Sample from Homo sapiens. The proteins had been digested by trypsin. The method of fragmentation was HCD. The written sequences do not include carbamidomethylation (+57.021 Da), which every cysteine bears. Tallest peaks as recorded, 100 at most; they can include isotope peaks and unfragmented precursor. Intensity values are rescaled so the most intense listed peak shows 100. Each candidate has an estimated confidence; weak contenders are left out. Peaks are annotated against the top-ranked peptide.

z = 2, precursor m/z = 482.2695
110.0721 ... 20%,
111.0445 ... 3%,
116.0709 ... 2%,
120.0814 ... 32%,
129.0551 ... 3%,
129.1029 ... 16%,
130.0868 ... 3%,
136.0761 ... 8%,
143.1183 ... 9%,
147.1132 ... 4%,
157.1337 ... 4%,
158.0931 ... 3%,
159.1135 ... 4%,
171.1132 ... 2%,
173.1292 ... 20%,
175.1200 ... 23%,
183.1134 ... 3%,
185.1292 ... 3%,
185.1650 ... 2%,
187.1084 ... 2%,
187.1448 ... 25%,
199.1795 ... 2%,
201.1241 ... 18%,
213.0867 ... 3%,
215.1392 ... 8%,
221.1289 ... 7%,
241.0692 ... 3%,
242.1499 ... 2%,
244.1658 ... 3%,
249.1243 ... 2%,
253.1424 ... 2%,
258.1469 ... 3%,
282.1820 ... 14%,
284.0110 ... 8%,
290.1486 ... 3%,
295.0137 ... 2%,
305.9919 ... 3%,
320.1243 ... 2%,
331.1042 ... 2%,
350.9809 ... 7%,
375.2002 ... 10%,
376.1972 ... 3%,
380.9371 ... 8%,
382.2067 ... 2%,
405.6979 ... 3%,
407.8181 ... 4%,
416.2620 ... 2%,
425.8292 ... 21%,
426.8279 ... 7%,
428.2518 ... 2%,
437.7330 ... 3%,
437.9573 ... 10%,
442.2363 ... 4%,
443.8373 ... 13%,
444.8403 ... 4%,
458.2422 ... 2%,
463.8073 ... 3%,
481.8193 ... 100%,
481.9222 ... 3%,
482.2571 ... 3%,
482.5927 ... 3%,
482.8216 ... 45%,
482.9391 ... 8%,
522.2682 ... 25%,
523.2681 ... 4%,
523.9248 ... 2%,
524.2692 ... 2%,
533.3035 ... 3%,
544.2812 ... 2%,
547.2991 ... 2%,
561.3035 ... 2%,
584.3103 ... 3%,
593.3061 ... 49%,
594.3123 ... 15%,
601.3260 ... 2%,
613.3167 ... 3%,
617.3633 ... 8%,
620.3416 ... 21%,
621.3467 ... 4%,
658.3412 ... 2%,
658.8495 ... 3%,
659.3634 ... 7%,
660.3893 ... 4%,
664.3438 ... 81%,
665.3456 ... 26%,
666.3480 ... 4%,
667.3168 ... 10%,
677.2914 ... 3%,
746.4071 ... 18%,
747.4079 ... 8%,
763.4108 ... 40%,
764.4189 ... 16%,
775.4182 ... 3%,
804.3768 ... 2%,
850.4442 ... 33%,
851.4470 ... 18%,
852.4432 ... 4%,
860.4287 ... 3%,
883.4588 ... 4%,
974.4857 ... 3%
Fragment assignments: y1 at 175.1200, y3 at 375.2002, y4 at 522.2682, y5 at 593.3061, y6 at 664.3438, y7 at 763.4108, y7(2+) at 382.2067, y8 at 850.4442, b2 at 201.1241, y1-NH3 at 158.0931, b2-H2O at 183.1134, b3-H2O at 282.1820, a2 at 173.1292, internal VA-CO at 143.1183, internal SV-CO at 159.1135, internal VA at 171.1132, internal SV at 187.1084, internal VAA at 242.1499, internal SVA at 258.1469, internal AAF at 290.1486, imm(F) at 120.0814, y4 13C at 523.2681, y4 13C2 at 524.2692, y5 13C at 594.3123, y6 13C at 665.3456, y6 13C2 at 666.3480, y7 13C at 764.4189, y8 13C at 851.4470, y8 13C2 at 852.4432
Leading candidate: LSVAAFAER (very strong)
Formula: C43H70N12O13 | Calculated mass: 962.5185 Da | Intensity explained: 47% | Protein match: Protocadherin-12 (PCDH12, Q9NPG4) | Precursor neutral mass: 962.524 Da | Residues whose order the peaks leave open: A7-E8